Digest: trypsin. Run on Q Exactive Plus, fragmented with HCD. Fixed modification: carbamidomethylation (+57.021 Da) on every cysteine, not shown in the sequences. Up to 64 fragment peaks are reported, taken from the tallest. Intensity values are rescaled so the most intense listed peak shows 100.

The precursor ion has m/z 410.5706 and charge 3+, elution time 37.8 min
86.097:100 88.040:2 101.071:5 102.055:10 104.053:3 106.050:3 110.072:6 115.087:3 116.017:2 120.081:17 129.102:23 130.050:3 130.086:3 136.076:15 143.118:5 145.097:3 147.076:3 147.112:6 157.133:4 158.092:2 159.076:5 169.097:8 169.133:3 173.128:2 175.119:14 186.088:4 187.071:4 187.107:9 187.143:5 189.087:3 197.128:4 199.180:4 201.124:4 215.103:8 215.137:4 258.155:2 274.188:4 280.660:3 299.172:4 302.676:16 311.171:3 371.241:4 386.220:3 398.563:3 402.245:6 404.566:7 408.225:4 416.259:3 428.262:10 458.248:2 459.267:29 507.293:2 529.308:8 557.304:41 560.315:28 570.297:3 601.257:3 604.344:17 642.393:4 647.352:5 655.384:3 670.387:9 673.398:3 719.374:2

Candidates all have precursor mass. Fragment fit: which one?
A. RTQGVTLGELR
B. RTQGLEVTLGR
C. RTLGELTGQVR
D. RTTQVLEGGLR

(C)

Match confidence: 99%
Marked peaks:
imm L/I 86.097
imm Q 101.071
imm E 102.055
y1-NH3+ 158.092
internal TG 159.076
y1+ 175.119
internal GQ 186.088
internal GE 187.071
internal TL-CO 187.143
internal TL-H2O 197.128
internal TL 215.137
b2+ 258.155
y2+ 274.188
y5++ 280.660
b3+ 371.241
b7++ 386.220
y3+ 402.245
p-H2O+++ 404.566
b4+ 428.262
y4+ 459.267
a5+ 529.308
b5+ 557.304
y5+ 560.315
a6+ 642.393
y6-H2O+ 655.384
b6+ 670.387
y6+ 673.398